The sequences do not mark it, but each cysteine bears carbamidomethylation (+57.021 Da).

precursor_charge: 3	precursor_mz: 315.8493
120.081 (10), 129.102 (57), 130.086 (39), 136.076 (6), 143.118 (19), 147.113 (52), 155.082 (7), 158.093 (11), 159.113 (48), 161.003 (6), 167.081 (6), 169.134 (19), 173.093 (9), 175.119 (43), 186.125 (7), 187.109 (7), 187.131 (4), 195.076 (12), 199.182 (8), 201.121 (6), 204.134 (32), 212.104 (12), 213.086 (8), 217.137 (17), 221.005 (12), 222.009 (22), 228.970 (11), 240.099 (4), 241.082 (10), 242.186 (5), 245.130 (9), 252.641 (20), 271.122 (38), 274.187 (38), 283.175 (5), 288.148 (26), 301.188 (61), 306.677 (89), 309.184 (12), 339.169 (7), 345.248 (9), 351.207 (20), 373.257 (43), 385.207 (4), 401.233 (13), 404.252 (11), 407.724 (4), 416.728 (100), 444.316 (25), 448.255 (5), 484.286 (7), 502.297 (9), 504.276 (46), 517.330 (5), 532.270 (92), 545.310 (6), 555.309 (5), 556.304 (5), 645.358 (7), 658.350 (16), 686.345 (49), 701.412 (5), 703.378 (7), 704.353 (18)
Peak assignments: 147.11 y1; 204.13 y2; 301.19 y3; 448.26 y4; 545.31 y5; 701.41 y6; 351.21 y6 2+; 416.73 y7 2+; 245.13 b2; 401.23 b3; 201.12 b3 2+; 645.36 b5; 129.10 y1-H2O; 130.09 y1-NH3; 186.13 y2-H2O; 187.11 y2-NH3; 283.18 y3-H2O; 217.14 a2; 532.27 int(MRPF); 120.08 F immonium
Leading candidate: IMRPFPGK [0.99]
Chemical formula: C44H72N12O9S | Mass error: -0.6 ppm | Bonds covered: 7 of 7 | Order not fixed by the main ion series: none

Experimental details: Sample details: organism: Metallosphaera javensis; material: whole cells; treatment: none (host monoculture). For digestion, trypsin was used. Fragmentation was carried out by HCD, with Orbitrap Exploris 480 as the instrument.